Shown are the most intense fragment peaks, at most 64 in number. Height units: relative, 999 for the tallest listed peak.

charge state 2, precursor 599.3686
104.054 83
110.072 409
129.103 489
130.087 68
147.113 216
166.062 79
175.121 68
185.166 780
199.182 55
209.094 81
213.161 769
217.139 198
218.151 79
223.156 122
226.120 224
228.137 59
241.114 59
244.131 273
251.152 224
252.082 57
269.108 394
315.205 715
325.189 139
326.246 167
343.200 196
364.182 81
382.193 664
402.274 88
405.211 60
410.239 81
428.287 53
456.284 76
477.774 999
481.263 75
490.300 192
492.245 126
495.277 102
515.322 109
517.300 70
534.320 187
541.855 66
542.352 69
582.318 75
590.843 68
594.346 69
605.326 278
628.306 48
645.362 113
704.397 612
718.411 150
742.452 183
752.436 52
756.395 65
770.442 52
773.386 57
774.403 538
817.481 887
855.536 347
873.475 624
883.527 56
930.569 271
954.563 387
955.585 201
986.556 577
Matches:
- DKVLNISIPAK | 99%
Modified residues: none; Molecular formula: C54H96N14O16; Precursor error: +8.2 ppm; Cleavages seen: 9 of 10; Source protein: Glycoside hydrolase superfamily (DEACI_0510, A0A8S0XAI4); Protein's organism: Acididesulfobacillus acetoxydans; Precursor neutral mass: 1196.723 Da; Order not fixed by the main ion series: N5-I6
Assignments: 147.11: y1 | 218.15: y2 | 315.21: y3 | 428.29: y4 | 515.32: y5 | 742.45: y7 | 855.54: y8 | 541.86: y10^2 | 244.13: b2 | 343.20: b3 | 456.28: b4 | 770.44: b7 | 883.53: b8 | 129.10: y1-H2O | 130.09: y1-NH3 | 226.12: b2-H2O | 325.19: b3-H2O | 752.44: b7-H2O | 542.35: y10^2 M+1
Probably mixed in: MIHLVDTTLR, 2+, precursor 599.84. Ions: 175.12: y1 | 382.19: b3 | 490.30: y4 | 495.28: b4 | 594.35: b5 | 605.33: y5 | 704.40: y6 | 817.48: y7

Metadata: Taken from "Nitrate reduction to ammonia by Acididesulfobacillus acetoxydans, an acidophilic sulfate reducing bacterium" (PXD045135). The sample originates from Acididesulfobacillus acetoxydans. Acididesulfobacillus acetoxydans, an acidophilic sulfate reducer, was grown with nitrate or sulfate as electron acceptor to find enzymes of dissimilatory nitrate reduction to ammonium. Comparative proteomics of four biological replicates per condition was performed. Sample conditions: strain: DSM 29876; material: cells; medium: anoxic basal medium with glycerol and yeast extract; time: mid-exponential phase; treatment: nitrate as electron acceptor (20 mM nitrate). Digestion of the proteins employed trypsin. Acquisition: HCD on Orbitrap Exploris 480.